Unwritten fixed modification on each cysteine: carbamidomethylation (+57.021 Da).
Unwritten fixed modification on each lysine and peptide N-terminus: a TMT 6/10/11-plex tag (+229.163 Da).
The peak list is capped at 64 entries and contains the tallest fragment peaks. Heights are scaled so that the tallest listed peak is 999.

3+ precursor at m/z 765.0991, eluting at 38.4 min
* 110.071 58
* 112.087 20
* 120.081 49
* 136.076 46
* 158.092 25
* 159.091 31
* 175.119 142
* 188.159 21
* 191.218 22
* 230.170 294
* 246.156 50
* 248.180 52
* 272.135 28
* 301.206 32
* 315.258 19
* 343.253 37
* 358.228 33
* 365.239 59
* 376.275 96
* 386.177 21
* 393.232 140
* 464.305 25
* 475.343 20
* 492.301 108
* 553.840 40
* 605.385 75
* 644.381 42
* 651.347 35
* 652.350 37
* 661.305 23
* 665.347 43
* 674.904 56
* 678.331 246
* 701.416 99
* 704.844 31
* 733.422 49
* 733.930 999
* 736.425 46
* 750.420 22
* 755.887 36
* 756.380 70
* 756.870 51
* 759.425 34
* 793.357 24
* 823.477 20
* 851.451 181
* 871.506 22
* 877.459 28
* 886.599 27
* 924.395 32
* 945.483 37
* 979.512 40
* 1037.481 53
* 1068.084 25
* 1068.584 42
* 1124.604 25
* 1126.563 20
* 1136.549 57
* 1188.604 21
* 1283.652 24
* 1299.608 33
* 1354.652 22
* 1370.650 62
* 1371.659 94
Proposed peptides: {"QTAAASADIEAQPITVVK with a sodium ion in place of a proton (+21.982 Da); the site is not settled": "doubtful, 35%", "none of these": "leaning, 65%"}
Annotation:
cleaved tag: 230.170
b1: 358.228
y1: 376.275
y2: 475.343
y10 2+: 674.904
b6: 759.425
b8: 945.483

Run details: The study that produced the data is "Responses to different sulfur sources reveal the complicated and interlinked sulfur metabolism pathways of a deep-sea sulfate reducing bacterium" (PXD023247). Taxon: Oceanidesulfovibrio marinus. Digestion: trypsin. Note that the data were acquired on Q Exactive Plus with HCD fragmentation.